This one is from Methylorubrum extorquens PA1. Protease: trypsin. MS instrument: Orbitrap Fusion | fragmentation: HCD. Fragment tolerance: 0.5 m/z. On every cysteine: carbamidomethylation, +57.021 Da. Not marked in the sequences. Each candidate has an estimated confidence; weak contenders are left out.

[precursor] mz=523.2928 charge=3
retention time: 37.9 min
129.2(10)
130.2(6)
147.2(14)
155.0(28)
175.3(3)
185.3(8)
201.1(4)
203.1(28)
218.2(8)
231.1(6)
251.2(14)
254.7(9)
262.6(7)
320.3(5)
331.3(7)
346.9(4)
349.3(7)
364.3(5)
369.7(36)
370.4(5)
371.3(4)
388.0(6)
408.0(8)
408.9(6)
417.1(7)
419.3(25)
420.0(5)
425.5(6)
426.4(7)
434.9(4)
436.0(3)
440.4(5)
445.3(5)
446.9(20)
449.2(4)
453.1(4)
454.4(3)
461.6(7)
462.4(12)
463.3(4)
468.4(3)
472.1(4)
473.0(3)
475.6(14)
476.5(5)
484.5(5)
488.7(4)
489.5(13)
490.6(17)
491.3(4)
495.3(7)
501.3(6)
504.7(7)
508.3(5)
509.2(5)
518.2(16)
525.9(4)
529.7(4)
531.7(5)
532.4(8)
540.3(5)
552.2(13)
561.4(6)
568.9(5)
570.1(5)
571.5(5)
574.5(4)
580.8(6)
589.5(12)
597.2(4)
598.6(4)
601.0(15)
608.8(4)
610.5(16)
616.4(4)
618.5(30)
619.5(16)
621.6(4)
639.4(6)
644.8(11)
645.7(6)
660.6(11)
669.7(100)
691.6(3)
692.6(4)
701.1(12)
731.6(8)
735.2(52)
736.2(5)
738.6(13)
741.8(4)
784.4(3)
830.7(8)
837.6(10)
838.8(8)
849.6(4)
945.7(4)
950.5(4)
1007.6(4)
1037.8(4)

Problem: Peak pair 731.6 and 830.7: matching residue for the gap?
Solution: The interval measures 99.1 and matches valine (V), residue mass 99.1.

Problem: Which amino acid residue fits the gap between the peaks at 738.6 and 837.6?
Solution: The gap equals 99.0 and corresponds to valine (V), which has a residue mass of 99.1.

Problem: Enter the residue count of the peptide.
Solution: Peptide length = 14 residues.

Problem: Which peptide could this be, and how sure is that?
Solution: {"VMHRVDVIEGTLAK": "99%"}

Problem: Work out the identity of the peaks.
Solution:
- y1-18, 129.2
- y1, 147.2
- y3, 331.3
- b6^2, 369.7
- b7^2, 419.3
- y12^3, 446.9
- y5, 489.5
- y13^3, 490.6
- y11^2, 601.0
- b11-18^2, 610.5
- y6, 618.5
- y12-18^2, 660.6
- y12^2, 669.7
- y7, 731.6
- y13^2, 735.2
- b6, 738.6
- y8, 830.7
- b7, 837.6
- y9, 945.7

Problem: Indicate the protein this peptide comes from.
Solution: 5-aminolevulinate synthase (hemA, A0A1P8QV92), residues 285 to 298; the same sequence is also encoded elsewhere (other genes: 1).

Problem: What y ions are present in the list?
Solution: y1, y3, y5, y6, y7, y8, y9, y11, y12 and y13.